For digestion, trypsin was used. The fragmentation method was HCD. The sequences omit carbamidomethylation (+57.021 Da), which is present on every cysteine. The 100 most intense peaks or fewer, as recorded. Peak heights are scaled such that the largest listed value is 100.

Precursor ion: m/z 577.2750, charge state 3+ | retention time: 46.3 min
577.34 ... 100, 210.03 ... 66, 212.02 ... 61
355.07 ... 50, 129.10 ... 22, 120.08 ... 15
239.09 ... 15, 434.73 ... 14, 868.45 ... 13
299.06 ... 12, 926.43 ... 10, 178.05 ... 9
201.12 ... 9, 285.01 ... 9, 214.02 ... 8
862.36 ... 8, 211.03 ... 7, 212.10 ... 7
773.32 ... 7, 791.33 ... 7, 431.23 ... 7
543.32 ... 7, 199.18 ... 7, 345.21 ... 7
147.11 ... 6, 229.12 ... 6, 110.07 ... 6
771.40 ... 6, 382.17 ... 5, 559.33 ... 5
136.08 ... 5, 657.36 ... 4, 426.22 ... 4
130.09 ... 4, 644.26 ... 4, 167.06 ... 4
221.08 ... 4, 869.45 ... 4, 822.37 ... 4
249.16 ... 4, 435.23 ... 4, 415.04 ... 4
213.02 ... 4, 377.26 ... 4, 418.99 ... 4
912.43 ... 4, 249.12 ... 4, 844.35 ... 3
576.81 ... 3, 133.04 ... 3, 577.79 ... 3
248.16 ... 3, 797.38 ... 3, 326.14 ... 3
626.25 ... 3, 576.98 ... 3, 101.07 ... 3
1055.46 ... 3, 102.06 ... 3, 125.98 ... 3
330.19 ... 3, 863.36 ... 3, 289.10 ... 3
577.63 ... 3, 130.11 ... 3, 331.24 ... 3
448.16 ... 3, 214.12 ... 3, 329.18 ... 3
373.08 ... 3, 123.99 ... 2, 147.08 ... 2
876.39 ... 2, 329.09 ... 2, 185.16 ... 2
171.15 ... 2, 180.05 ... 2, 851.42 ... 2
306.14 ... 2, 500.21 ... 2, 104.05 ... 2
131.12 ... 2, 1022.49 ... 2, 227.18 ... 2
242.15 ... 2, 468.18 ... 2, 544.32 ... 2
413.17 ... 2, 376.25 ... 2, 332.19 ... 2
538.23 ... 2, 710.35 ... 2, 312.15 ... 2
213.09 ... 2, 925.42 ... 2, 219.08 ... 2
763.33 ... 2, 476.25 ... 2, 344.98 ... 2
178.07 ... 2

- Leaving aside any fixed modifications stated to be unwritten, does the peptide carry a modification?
  No, nothing to report.

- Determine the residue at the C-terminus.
  K = lysine.

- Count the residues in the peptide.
  Its length is 17 residues.

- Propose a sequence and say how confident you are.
  #1 STSHSGSFAPNNPDLAK: near certain, 99%

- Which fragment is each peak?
  y1-18 (129.10) | imm(F) (120.08) | y8(2+) (434.73) | y8 (868.45) | y2-17 (201.12) | b9 (862.36) | b8-18 (773.32) | b8 (791.33) | y5 (543.32) | y1 (147.11) | imm(H) (110.07) | y7 (771.40) | y6 (657.36) | y8-17(2+) (426.22) | y1-17 (130.09) | b7 (644.26) | y8 M+1 (869.45) | y8(2+) M+1 (435.23) | b9-18 (844.35) | int TSH (326.14) | b7-18 (626.25) | b11-18 (1055.46) | b9 M+1 (863.36) | y1-18 M+1 (130.11) | y3 (331.24) | y6(2+) (329.18) | y8-17 (851.42) | int SFA (306.14) | b5 (500.21) | y5 M+1 (544.32) | b4 (413.17) | int PNNPD (538.23)

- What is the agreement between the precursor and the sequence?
  The theoretical m/z is 577.2762, which gives an error of -2.1 ppm.

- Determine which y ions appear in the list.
  y1, y3, y5, y6, y7 and y8.